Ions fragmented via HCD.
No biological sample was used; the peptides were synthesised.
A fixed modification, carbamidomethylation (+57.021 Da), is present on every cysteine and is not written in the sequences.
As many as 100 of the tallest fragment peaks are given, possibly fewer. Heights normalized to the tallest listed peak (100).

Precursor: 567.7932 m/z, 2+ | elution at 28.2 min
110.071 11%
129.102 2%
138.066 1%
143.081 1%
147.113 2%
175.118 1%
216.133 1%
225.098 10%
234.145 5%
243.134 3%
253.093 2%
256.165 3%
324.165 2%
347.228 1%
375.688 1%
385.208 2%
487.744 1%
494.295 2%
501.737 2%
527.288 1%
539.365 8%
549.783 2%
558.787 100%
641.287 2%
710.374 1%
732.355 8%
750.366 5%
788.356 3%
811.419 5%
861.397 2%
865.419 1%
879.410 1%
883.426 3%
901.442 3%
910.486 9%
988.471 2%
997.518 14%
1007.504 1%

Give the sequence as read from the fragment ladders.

From precursor m/z 567.7932 and charge 2+, the neutral mass comes to 1133.572 Da.

In the y series, reading runs from the C-terminus and begins at water plus a proton (19.018):
y1 147.113: +128.095 = K
y2 234.145: +87.032 = S
y3 347.228: +113.083 = L/I
y4 494.295: +147.067 = F
y6 710.374: +216.079 = a gap (could be D + T, or E + S, in either order)
y7 811.419: +101.045 = T
y8 910.486: +99.067 = V
y9 997.518: +87.032 = S
Step from the last y ion to MH+: 137.06 = H

The b-ion series, read from the N-terminus, with a start of 1.007 (one proton):
b2 225.098: +224.091 = a gap (could be H + S, in either order)
b3 324.165: +99.067 = V
b ion 641.287: +317.122 = a gap (could be M + W, in either order)
b ion 788.356: +147.069 = F
b ion 901.442: +113.086 = L/I
b ion 988.471: +87.029 = S
Between the last b ion and the whole peptide (MH+ - H2O): 128.10 = K

That gives HSVT[gap 216.079]FLSK; these steps do not settle the rest. L is written for L/I.

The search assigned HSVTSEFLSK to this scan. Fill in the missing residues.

Gap 216.079 -> SE (216.075)
Its calculated mass is 1133.572 Da, and the precursor gives 1133.572.

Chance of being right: 0.99
Marked peaks: 147.11 (y1+), 234.15 (y2+), 347.23 (y3+), 494.30 (y4+), 710.37 (y6+), 811.42 (y7+), 910.49 (y8+), 997.52 (y9+), 225.10 (b2+), 324.17 (b3+), 641.29 (b6+), 788.36 (b7+), 901.44 (b8+), 988.47 (b9+), 129.10 (y1-H2O+), 216.13 (y2-H2O+), 883.43 (b8-H2O+), 558.79 (parent-H2O++), 110.07 (imm(H))